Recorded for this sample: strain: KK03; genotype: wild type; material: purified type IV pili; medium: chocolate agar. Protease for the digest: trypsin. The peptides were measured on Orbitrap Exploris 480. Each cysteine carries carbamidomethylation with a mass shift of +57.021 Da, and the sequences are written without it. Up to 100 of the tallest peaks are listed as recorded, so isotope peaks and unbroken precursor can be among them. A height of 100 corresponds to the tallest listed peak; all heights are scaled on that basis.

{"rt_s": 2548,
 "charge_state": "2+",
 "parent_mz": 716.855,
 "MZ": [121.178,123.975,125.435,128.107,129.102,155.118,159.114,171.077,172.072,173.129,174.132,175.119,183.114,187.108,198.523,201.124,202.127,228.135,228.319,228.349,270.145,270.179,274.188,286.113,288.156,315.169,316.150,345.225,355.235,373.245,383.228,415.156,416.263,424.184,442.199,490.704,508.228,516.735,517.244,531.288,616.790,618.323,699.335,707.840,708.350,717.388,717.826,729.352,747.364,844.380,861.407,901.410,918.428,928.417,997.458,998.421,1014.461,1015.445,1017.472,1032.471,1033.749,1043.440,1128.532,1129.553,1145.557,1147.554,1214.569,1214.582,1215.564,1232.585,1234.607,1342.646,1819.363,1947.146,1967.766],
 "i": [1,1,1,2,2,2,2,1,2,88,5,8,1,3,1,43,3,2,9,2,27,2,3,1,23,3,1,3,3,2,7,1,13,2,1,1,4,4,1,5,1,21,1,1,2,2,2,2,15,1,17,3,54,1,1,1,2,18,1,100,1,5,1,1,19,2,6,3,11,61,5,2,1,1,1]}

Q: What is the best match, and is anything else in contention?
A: TVSINGNESDAAVR
Posterior probability: 0.99

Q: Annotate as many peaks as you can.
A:
y1	175.119
y2	274.188
y3	345.225
y4	416.263
y5	531.288
y6	618.323
y7	747.364
y8	861.407
y9	918.428
y10	1032.471
y10++	516.735
y11	1145.557
y12	1232.585
b2	201.124
b3	288.156
y7-H2O	729.352
y8-NH3	844.380
y9-NH3	901.410
y10-H2O	1014.461
y10-NH3	1015.445
y10-NH3++	508.228
y11-NH3	1128.532
y12-H2O	1214.582
y12-NH3	1215.564
b2-H2O	183.114
b3-H2O	270.145
b4-H2O	383.228
a2	173.129
internal-VS-CO	159.114
internal-NG	172.072
internal-VS	187.108
internal-IN	228.135
internal-NGN	286.113
internal-SIN	315.169
internal-NGNE	415.156
a2 isotope	174.132
b2 isotope	202.127

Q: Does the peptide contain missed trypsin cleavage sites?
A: None.

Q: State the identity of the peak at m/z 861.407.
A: Peak at m/z 861.407, assigned y8: the last 8 residues (NESDAAVR), charge 1+.